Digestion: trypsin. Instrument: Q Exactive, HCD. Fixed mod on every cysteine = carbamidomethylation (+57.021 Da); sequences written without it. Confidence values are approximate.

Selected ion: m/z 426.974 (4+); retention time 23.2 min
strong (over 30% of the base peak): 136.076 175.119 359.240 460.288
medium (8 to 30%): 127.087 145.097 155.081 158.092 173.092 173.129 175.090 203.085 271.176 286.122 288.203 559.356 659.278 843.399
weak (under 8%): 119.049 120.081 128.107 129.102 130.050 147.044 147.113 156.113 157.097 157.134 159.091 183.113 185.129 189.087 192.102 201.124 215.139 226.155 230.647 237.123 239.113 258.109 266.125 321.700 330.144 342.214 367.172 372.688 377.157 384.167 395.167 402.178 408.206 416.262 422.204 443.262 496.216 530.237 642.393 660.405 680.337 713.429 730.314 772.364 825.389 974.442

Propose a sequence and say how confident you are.
* YTHQEIAMATVTALR (confidence 99%)

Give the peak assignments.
{"136.076": "Imm-Y", "145.097": "AT-CO internal", "155.081": "AT-H2O internal", "157.134": "IA-CO internal", "158.092": "y1-NH3", "173.092": "AT internal", "173.129": "TV-CO internal", "175.090": "AM-CO internal", "175.119": "y1", "183.113": "TV-H2O internal", "185.129": "IA internal", "201.124": "TV internal", "203.085": "AM internal", "230.647": "y4^2", "237.123": "a2", "239.113": "TH internal", "258.109": "QE internal", "266.125": "HQ internal", "271.176": "y2-NH3", "288.203": "y2", "321.700": "y6-H2O^2", "330.144": "b5^2", "342.214": "y3-NH3", "359.240": "y3", "367.172": "THQ internal", "377.157": "HQE-H2O internal", "384.167": "b3-H2O", "395.167": "HQE internal", "402.178": "b3", "422.204": "b7^2", "443.262": "y4-NH3", "460.288": "y4", "496.216": "THQE internal", "530.237": "b4", "559.356": "y5", "642.393": "y6-H2O", "659.278": "b5", "660.405": "y6", "713.429": "y7-H2O", "772.364": "b6", "825.389": "b7-H2O", "843.399": "b7", "974.442": "b8"}

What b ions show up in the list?
b3, b4, b5, b6, b7 and b8.

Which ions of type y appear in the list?
y1, y2, y3, y4, y5 and y6.

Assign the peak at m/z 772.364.
That peak, m/z 772.364, is b6: the first 6 residues (YTHQEI), charge 1+.